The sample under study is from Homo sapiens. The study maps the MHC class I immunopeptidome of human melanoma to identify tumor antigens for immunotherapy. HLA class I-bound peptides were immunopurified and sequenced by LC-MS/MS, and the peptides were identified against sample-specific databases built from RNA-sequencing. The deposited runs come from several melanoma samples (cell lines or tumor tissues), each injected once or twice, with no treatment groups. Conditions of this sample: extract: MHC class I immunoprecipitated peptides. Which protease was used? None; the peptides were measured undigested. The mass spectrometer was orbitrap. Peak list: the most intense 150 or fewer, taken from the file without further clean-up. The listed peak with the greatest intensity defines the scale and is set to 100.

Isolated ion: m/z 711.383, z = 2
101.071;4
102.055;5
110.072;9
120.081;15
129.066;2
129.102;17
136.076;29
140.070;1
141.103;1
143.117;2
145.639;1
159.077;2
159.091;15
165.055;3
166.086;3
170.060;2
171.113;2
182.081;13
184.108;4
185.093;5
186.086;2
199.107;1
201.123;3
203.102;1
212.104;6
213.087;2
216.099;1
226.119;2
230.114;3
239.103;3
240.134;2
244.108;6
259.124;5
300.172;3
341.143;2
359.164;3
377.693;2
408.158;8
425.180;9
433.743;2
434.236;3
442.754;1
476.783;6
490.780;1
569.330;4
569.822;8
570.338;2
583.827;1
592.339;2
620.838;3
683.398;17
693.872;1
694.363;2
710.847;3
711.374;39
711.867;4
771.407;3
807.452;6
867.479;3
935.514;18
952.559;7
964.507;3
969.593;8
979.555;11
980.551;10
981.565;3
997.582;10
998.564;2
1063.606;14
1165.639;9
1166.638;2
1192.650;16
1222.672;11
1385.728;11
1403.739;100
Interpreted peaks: 182.081 y1 +Y, 239.103 y2 +G, 425.180 y3 +W, 807.452 y6 +RII, 935.514 y7 +Q, 1063.606 y8 +K, 1192.650 y9 +E, 230.114 b2 +QT, 771.407 b6, 442.754 b7++ +I, 997.582 b8 +I, 592.339 b9++ +W, 620.838 b10++ +G, 212.104 b2-H2O, 213.087 b2-NH3, 341.143 b3-H2O, 377.693 b6-NH3++, 867.479 b7-NH3, 433.743 b7-H2O++, 434.236 b7-NH3++, 490.780 b8-NH3++, 1165.639 b9-H2O, 583.827 b9-NH3++, 1222.672 b10-H2O, 101.071 a1, 969.593 a8, 244.108 int WG, 300.172 int IW, 102.055 imm E, 136.076 imm Y, 159.091 imm W, 1166.638 b9-H2O isotope
Leading candidate: QTEKQRIIWGY (99%)
Formula: C65H100N18O18 | Calculated monoisotopic mass: 1420.7463 Da | Explained intensity: 40% | Backbone bonds with an ion: 9 of 10 | From protein: UDP-glucose:glycoprotein glucosyltransferase 1 (UGGT1, Q9NYU2) | Protein positions: 1328-1338 | Taxon: Homo sapiens | Measured neutral mass: 1420.751 Da | Order not fixed by the main ion series: Q1-T2